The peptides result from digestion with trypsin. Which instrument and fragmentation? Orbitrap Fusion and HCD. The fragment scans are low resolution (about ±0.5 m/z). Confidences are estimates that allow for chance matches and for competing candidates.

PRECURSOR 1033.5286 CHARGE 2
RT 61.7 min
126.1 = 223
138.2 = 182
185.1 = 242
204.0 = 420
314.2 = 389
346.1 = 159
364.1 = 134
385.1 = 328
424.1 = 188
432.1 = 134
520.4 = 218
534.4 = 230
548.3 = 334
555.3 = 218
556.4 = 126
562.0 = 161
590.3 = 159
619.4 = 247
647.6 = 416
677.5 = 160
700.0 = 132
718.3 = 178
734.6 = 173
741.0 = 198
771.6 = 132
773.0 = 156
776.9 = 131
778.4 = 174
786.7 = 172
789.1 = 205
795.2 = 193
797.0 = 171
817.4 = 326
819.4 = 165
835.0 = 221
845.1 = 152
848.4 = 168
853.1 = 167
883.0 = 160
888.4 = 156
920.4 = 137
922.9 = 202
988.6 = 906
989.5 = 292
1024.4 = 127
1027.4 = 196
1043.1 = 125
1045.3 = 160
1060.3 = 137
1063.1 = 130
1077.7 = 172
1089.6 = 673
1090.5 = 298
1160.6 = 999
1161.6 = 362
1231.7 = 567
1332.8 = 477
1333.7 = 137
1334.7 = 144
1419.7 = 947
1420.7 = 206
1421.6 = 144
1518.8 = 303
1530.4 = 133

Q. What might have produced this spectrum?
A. AIEAYVSTAATPITDAC[+57.0215]AIK
P(correct): 99%

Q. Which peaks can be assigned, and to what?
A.
b2: 185.1
b3: 314.2
b4: 385.1
a5: 520.4
b5: 548.3
a6: 619.4
b6: 647.6
y6: 677.5
b7: 734.6
y7: 778.4
b8-H2O: 817.4
b9-H2O: 888.4
y9: 988.6
y9+i: 989.5
prec-H2O^2: 1024.4
y10: 1089.6
y10+i: 1090.5
y11: 1160.6
y11+i: 1161.6
y12: 1231.7
y13: 1332.8
y13+i: 1333.7
y14: 1419.7
y14+i: 1420.7
y15: 1518.8

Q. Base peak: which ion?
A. mz=1160.6; ion=y11; description=the last 11 residues (ATPITDACAIK), charge 1+

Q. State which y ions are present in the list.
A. y6, y7, y9, y10, y11, y12, y13, y14 and y15.

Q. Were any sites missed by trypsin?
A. Missed cleavages: none.

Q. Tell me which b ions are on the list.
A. b2, b3, b4, b5, b6 and b7.